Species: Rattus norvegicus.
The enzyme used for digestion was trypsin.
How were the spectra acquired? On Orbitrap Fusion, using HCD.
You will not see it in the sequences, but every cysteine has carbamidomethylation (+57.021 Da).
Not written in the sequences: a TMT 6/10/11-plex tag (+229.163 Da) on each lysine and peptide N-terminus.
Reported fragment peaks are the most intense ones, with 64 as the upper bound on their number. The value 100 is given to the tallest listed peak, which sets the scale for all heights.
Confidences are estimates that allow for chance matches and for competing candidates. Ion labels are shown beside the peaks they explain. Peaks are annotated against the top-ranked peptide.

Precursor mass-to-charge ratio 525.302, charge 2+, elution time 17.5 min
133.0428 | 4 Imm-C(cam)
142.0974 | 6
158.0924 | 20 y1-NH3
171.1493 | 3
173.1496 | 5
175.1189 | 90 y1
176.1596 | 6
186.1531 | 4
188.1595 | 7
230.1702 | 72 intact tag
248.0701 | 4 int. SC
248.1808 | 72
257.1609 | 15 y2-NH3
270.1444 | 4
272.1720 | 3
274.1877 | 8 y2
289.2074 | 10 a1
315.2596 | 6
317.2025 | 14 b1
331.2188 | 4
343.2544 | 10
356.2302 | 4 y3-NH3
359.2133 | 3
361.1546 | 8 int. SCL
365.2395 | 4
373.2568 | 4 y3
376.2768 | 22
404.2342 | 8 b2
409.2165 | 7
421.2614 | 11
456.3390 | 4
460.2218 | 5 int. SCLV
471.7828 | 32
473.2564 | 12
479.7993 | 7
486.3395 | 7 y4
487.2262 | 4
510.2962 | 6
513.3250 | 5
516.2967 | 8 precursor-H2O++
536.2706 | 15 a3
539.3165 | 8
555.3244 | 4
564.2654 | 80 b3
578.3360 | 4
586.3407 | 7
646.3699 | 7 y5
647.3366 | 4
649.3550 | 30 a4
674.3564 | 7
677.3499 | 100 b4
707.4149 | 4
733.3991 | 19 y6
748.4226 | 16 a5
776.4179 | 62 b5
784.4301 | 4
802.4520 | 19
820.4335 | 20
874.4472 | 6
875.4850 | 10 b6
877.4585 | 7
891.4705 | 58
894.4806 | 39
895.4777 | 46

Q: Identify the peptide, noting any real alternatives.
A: SSCLVVR
Posterior probability: 99%
Lower-ranked matches: none close

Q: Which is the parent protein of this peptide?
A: Bridge-like lipid transfer protein family member 3A (Bltp3a, A0A8I5ZTR4), residues 461 to 467.

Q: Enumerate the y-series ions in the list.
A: y1, y2, y3, y4, y5 and y6.

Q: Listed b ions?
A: b1, b2, b3, b4, b5 and b6.

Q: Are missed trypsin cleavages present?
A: No missed cleavages.